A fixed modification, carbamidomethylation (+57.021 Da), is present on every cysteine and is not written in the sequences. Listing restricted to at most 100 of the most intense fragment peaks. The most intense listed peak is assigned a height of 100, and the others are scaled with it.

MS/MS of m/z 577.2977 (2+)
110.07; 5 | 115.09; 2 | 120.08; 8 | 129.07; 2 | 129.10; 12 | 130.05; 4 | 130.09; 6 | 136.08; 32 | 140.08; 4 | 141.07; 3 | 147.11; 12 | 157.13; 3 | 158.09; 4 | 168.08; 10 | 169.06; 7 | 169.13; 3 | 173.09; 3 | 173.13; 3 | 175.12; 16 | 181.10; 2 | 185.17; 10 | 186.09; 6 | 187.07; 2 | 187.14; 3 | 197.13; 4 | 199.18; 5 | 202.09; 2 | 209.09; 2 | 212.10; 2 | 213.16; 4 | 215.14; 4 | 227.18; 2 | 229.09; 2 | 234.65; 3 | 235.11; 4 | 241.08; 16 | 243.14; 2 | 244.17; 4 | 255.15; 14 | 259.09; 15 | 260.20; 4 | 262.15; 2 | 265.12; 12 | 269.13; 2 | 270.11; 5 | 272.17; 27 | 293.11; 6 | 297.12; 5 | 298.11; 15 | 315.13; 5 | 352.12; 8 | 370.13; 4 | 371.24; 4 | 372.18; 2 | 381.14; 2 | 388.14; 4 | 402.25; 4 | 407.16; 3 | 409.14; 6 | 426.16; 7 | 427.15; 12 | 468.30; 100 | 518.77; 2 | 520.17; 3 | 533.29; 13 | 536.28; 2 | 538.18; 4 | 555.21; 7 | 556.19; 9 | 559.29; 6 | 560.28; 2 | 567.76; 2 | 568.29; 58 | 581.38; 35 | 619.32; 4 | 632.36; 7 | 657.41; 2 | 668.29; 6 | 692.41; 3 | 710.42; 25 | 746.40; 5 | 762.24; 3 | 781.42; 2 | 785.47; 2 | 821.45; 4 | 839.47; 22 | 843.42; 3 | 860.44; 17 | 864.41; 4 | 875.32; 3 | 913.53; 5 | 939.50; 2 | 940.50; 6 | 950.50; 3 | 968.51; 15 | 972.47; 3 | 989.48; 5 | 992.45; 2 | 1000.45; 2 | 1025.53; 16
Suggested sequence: QGEEELPVPR, near certain
Chemical formula: C49H80N14O18
Monoisotopic mass: 1152.5775 Da
Precursor mass error: +2.9 ppm
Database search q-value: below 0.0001
Protein match: Alpha-1B-glycoprotein (A1BG, A0A6P9F6J9)
Position in protein: 111-120
Measured neutral mass: 1152.581 Da
Peaks accounted for: 158.09 [a2]; 168.08 [b2-H2O]; 169.06 [b2-NH3]; 169.13 [internal PV-CO]; 175.12 [y1]; 186.09 [b2]; 187.07 [internal GE]; 197.13 [internal PV]; 215.14 [internal EL-CO]; 241.08 [internal EE-H2O]; 243.14 [internal EL]; 255.15 [y2-NH3]; 259.09 [internal EE]; 272.17 [y2]; 297.12 [b3-H2O]; 298.11 [b3-NH3]; 315.13 [b3]; 370.13 [internal EEE-H2O]; 371.24 [y3]; 372.18 [internal EEL]; 388.14 [internal EEE]; 426.16 [b4-H2O]; 427.15 [b4-NH3]; 468.30 [y4]; 555.21 [b5-H2O]; 556.19 [b5-NH3]; 568.29 [p-H2O²⁺]; 581.38 [y5]; 668.29 [b6-H2O]; 692.41 [y6-H2O]; 710.42 [y6]; 821.45 [y7-H2O]; 839.47 [y7]; 864.41 [b8-H2O]; 950.50 [y8-H2O]; 968.51 [y8]; 1025.53 [y9]
Likely also present: YENNVMNIR (2+, m/z 576.78): 293.11 [b2]; 402.25 [y3]; 407.16 [b3]; 533.29 [y4]; 632.36 [y5]; 746.40 [y6]; 860.44 [y7]; 989.48 [y8]

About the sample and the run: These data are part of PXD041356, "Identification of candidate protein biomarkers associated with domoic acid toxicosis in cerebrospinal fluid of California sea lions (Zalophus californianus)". Material from Zalophus californianus was analysed. Conditions of this sample: material: cerebrospinal fluid; setting: stranded animals in rehabilitation, collected post-mortem. Protease used: trypsin. Data were collected on Orbitrap Fusion Lumos.